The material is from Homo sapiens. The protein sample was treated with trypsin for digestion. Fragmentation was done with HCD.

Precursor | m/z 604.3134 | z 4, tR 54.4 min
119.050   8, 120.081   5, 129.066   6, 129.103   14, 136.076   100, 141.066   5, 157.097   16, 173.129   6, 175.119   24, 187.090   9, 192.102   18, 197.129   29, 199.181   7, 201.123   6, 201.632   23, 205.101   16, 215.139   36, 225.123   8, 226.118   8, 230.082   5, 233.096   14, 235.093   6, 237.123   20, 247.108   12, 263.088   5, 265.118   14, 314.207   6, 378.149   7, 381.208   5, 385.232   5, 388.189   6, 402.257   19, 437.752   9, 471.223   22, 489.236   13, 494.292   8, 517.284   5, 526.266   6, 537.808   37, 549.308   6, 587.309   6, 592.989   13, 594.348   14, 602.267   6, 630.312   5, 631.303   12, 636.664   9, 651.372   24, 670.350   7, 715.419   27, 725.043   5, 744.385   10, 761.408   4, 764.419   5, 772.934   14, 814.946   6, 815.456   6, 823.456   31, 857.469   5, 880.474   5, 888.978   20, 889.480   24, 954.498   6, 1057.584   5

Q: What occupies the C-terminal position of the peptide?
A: R (arginine).

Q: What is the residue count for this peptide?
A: 20 residues.

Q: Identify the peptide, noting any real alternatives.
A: ELYTMMTDKNISLIIMDARR - firm, 99%

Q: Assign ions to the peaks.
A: 136.076: Y immonium | 173.129: int. IS-CO | 175.119: y_1 | 201.123: int. IS | 201.632: y_3++ | 205.101: int. TM-CO | 215.139: a_2 | 225.123: b_2-H2O | 233.096: int. TM | 235.093: int. MM-CO | 237.123: int. YT-CO | 247.108: int. YT-H2O | 263.088: int. MM | 265.118: int. YT | 314.207: int. ISL | 381.208: y_6++ | 385.232: y_3-NH3 | 388.189: b_3-H2O | 402.257: y_3 | 437.752: y_7++ | 489.236: b_4-H2O | 494.292: y_8++ | 517.284: y_4 | 537.808: y_9++ | 549.308: y_14+++ | 592.989: y_15+++ | 594.348: y_10++ | 630.312: y_5-H2O | 631.303: y_5-NH3 | 636.664: y_16+++ | 651.372: y_11++ | 670.350: y_17+++ | 715.419: y_12++ | 744.385: y_6-NH3 | 761.408: y_6 | 764.419: y_13-NH3++ | 772.934: y_13++ | 814.946: y_14-NH3++ | 823.456: y_14++ | 857.469: y_7-NH3 | 888.978: y_15++ | 889.480: y_15++ isotope | 954.498: y_16++ | 1057.584: y_9-NH3